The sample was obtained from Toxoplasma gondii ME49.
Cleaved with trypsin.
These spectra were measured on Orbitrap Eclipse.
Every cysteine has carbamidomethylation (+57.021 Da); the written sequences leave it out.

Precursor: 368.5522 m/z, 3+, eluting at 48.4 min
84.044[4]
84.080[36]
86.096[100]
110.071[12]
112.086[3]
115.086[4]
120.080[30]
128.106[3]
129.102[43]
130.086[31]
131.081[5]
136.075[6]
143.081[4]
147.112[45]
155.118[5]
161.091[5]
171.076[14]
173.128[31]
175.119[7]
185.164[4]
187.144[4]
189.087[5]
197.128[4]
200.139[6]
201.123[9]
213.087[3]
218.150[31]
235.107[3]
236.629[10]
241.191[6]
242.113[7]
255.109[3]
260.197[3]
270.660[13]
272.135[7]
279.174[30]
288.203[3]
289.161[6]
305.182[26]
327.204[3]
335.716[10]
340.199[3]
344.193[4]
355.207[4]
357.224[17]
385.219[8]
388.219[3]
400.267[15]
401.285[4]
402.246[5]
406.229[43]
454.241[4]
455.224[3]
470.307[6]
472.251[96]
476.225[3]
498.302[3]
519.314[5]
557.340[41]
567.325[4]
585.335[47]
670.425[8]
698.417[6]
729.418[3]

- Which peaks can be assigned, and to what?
  147.112 [y1+ +K] | 218.150 [y2+ +A] | 305.182 [y3+ +S] | 406.229 [y4+ +T] | 519.314 [y5+ +L] | 201.123 [b2+ +SI] | 357.224 [b3+ +R] | 472.251 [b4+ +D] | 236.629 [b4++] | 585.335 [b5+ +L] | 698.417 [b6+ +L] | 129.102 [y1-H2O+] | 130.086 [y1-NH3+] | 200.139 [y2-H2O+] | 388.219 [y4-H2O+] | 729.418 [y7-H2O+] | 340.199 [b3-NH3+] | 454.241 [b4-H2O+] | 455.224 [b4-NH3+] | 567.325 [b5-H2O+] | 173.128 [a2+] | 557.340 [a5+] | 670.425 [a6+] | 161.091 [int(TS-CO)] | 171.076 [int(TS-H2O)] | 189.087 [int(TS)] | 272.135 [int(RD)] | 385.219 [int(IRD)] | 498.302 [int(IRDL)] | 84.080 [immonium K-NH3] | 86.096 [immonium L/I] | 112.086 [immonium R-NH3]

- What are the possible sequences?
  SIRDLLTSAK
Probability correct: 99%